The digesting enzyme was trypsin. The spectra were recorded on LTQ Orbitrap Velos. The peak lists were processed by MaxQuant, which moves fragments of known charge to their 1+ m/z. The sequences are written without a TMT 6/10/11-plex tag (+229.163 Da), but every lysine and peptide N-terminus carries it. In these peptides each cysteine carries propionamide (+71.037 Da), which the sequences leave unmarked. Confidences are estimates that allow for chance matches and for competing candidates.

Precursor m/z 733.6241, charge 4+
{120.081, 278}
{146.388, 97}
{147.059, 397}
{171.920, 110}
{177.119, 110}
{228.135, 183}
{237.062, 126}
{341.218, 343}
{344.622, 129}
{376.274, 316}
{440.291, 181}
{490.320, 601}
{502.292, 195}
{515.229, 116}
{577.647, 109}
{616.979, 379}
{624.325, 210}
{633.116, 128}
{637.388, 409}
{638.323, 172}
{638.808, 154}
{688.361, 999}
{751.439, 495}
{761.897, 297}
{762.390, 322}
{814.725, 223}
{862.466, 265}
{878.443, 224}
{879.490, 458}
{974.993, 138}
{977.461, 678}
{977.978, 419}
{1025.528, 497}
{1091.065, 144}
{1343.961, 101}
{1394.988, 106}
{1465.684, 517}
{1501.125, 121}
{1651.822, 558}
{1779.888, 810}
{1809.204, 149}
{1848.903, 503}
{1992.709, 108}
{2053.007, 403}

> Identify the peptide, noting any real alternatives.
* ADETKDEQFEQCVQNFNK: high, 99%

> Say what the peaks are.
120.081	immonium F
228.135	internal-VQ
376.274	y1
490.320	y2
502.292	b5 2+
624.325	b7 2+
637.388	y3
688.361	b8 2+
751.439	y4
761.897	b9 2+
862.466	y5-NH3
879.490	y5
977.461	b12 2+
1651.822	b10
1779.888	b11
2053.007	b13

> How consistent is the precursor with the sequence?
The mass error is -0.5 ppm, as the calculated m/z is 733.6245.

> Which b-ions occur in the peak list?
b5, b7, b8, b9, b10, b11, b12 and b13.

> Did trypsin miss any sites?
n = 1; after K5.